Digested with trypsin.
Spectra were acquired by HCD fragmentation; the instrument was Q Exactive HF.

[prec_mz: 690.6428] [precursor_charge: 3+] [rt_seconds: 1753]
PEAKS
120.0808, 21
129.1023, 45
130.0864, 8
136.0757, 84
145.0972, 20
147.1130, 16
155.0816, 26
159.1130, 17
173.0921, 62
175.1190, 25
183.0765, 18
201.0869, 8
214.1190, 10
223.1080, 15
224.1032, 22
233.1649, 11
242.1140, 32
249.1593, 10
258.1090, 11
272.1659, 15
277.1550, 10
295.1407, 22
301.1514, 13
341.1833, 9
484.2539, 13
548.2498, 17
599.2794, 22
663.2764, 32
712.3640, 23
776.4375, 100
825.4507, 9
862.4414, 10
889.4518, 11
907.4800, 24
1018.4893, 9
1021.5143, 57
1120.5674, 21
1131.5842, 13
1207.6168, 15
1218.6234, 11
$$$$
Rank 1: EAGMEDKYQELLDEM[+15.9949]PR (confidence 90%)
Modified residues: oxidation on M15
Calculated monoisotopic mass: 2068.9082 Da
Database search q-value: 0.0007
Observed mass: 2068.907 Da
Stretches of unproven order: E1-A2, M4-Q9, E14-P16
Ion assignments: y1+ +R 175.1190 | y4+ +EM[+15.9949]P 548.2498 | y5+ +D 663.2764 | y7+ +LL 889.4518 | y8+ +E 1018.4893 | b2+ +EA 201.0869 | b3+ +G 258.1090 | y4-CH4SO+ 484.2539 | y5-CH4SO+ 599.2794 | y6-CH4SO+ 712.3640 | y7-CH4SO+ 825.4507 | b2-H2O+ 183.0765 | a2+ 173.0921 | imm Y 136.0757